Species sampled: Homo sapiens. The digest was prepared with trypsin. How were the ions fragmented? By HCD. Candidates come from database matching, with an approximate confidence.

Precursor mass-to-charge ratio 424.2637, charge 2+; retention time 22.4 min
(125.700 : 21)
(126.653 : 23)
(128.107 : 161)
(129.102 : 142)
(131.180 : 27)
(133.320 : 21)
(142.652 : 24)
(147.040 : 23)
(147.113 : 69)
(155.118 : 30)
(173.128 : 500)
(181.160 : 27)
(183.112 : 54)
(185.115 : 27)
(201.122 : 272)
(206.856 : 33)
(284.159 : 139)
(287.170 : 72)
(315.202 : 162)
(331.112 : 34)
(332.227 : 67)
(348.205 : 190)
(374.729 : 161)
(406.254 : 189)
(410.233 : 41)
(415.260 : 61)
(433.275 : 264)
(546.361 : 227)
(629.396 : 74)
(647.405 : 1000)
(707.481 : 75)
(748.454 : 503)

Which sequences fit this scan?
#1 VTTLTGKK | 99%

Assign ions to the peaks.
- 129.10: y1-H2O
- 147.11: y1
- 173.13: a2
- 183.11: b2-H2O
- 201.12: b2
- 284.16: b3-H2O
- 287.17: internal TGK
- 315.20: y3-NH3
- 332.23: y3
- 374.73: y7^2
- 415.26: b4
- 433.28: y4
- 546.36: y5
- 629.40: y6-H2O
- 647.41: y6
- 748.45: y7

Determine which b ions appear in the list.
b2 and b4.